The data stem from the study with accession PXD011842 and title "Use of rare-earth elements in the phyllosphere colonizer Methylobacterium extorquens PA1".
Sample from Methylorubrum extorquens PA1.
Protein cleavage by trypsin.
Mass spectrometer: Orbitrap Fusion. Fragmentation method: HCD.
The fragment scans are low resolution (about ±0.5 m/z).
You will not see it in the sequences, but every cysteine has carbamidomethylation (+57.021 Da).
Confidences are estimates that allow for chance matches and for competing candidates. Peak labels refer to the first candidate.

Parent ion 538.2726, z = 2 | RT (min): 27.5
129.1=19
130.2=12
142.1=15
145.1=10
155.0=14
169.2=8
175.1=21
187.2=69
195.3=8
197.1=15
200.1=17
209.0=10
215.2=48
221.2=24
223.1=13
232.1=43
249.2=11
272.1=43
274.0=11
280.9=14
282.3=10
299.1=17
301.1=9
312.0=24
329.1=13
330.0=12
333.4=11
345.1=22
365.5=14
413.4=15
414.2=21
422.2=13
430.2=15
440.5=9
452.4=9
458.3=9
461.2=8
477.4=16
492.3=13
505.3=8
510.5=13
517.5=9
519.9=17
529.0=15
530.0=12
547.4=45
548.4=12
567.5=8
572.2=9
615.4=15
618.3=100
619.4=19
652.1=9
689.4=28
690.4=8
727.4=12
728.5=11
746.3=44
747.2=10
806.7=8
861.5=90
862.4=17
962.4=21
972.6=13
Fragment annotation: y1 175.1, a2 187.2, b2-H2O 197.1, b2 215.2, y2 232.1, b5 458.3, y5 547.4, y5 iso1 548.4, y6 618.3, y6 iso1 619.4, y7 689.4, y7 iso1 690.4, y8 746.3, y8 iso1 747.2, y9 861.5, y9 iso1 862.4, y10 962.4
Best hit: LTDGAASIDGR
Estimated confidence: 0.99
Precursor error: +0.1 ppm; Backbone bonds with an ion: 8 of 10; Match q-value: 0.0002; Measured neutral mass: 1074.531 Da; Residues the ladder does not order: S7-D9